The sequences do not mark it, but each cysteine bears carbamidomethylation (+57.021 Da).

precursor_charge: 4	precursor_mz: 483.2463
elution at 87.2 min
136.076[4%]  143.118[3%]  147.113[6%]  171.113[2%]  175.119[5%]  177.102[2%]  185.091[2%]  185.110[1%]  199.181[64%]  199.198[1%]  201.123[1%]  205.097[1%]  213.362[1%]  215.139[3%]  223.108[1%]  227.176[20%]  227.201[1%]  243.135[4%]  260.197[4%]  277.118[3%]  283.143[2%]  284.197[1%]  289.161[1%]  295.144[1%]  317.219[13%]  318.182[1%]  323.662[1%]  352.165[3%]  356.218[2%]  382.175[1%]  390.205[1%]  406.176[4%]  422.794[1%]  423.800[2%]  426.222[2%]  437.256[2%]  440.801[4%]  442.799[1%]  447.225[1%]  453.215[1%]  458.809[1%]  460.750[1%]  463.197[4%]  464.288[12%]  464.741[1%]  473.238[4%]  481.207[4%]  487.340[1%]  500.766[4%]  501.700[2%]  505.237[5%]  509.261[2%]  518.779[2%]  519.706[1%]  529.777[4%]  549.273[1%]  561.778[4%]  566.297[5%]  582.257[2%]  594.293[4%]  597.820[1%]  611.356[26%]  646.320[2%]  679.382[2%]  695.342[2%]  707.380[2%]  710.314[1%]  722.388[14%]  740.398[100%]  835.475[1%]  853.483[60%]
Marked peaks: immonium Y at 136.08, y1 at 175.12, a2 at 283.14, y2 at 289.16, b3 at 382.18, y3 at 426.22, b4 at 453.22, y8-64^2 at 473.24, y8^2 at 505.24, y4-64 at 509.26, y9-64^2 at 529.78, y9^2 at 561.78, b5 at 582.26, y5-64 at 646.32, b6 at 695.34, y5 at 710.31
Sequence: FYAAEIILGLEHM[+15.9949]HNR
Chance of being right: 90%
Alternatives: none in contention
Elemental formula: C87H132N24O24S | Calculated monoisotopic mass: 1928.9567 Da | Share of listed intensity explained: 9% | From protein: Beta-adrenergic receptor kinase 1 (GRK2, P25098) | Residues: 296-311 | Taxon: Homo sapiens
Likely also present: ILEFFGLK (2+, m/z 483.79): y1 at 147.11, b2 at 227.18, y2 at 260.20, y3 at 317.22, b3 at 356.22, y4 at 464.29, y5 at 611.36, b6 at 707.38, y6 at 740.40, y7 at 853.48

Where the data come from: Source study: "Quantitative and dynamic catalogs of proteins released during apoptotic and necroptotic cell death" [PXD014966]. The biological source of the sample is Homo sapiens. Conditions of this sample: treatment: vehicle (DMSO); time: 7 h; method: label-free. Proteins were cut into peptides with trypsin. Method used for fragmentation: HCD.